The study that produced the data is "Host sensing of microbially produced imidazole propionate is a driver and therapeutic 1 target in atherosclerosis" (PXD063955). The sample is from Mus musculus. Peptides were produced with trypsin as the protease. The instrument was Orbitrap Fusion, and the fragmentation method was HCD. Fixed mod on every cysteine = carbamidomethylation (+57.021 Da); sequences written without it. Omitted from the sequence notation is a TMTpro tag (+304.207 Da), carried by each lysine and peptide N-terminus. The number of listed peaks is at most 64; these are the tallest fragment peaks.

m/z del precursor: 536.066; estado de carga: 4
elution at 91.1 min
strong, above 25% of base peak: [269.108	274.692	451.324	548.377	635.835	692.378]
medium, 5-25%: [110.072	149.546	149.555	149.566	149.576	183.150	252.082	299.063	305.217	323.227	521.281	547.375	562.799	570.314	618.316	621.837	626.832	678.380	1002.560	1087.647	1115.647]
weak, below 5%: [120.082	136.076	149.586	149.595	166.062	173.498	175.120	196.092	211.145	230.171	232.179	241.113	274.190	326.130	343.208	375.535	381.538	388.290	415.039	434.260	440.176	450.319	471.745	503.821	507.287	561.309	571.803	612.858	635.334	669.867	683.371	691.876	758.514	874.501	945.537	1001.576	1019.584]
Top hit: MHGGGPTVTAGLPLPK (0.90)
Modified residues: only the fixed ones | Formula: C84[13C]14H163N21[15N]4O25S | Calculated mass: 2140.2324 Da | Cleavages seen: 7 of 15 | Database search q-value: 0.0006 | Source protein: C-1-tetrahydrofolate synthase, cytoplasmic (Mthfd1, Q922D8) | Location: 706-721 | Precursor neutral mass: 2140.235 Da | Residues the ladder does not order: M1-T7, A10-G11, P13-L14
Peaks accounted for:
y1	451.324
y2	548.377
y2++	274.692
y4	758.514
b7++	471.745
b8++	521.281
b9++	571.803
b11++	635.835
b12++	692.378
b9-H2O++	562.799
b11-H2O++	626.832
b12-H2O++	683.371
internal LP-CO	183.150
internal LP	211.145
imm(H)	110.072
whole tag	305.217